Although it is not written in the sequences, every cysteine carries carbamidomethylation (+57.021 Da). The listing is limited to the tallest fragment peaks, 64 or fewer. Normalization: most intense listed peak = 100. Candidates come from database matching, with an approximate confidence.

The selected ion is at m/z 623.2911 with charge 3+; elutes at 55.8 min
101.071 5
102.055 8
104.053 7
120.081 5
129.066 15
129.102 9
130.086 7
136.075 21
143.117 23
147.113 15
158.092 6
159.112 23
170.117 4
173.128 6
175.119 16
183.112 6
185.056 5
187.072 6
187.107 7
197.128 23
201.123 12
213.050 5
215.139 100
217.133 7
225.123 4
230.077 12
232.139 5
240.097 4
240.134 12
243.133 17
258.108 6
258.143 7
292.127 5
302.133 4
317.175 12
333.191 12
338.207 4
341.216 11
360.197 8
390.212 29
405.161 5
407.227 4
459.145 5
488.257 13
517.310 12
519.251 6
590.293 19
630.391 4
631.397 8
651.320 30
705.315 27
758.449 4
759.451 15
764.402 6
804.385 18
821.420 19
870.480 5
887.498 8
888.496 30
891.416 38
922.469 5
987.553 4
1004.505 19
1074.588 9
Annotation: Imm-Q at 101.071 | Imm-M at 104.053 | Imm-Y at 136.075 | y1-NH3 at 158.092 | y1 at 175.119 | b2-NH3 at 213.050 | b2 at 230.077 | y2 at 232.139 | y3 at 360.197 | b4 at 459.145 | y4 at 488.257 | y5 at 651.320 | y6 at 764.402 | y7 at 821.420 | y8 at 922.469
Assignment: DNNDIAMATTGLYQQGR
Confidence in the match: very high
Alternative assignments: none in contention
Modifications: none
Monoisotopic mass: 1866.8530 Da
Error: -0.8 ppm
Bond coverage: 10 of 16
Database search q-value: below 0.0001
Neutral mass: 1866.851 Da
Order taken from the database: D1-N2, N3-D4, I5-T9
Likely co-fragmented peptide: EILSVDAEGWK, 2+, precursor 623.82. Ions: y1 at 147.113 | b2 at 243.133 | y2 at 333.191 | y3 at 390.212 | y4 at 519.251 | y5 at 590.293 | y6 at 705.315 | y7 at 804.385 | y8 at 891.416 | y9 at 1004.505

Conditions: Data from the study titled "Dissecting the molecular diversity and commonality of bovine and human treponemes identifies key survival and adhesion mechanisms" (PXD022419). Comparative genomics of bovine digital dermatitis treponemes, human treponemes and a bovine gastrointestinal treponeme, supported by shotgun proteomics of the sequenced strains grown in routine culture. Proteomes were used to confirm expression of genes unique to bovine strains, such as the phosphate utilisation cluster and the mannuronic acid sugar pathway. Experimental condition: material: cell pellet. Enzymatic digestion was performed using trypsin. What were the spectra measured on? Q Exactive.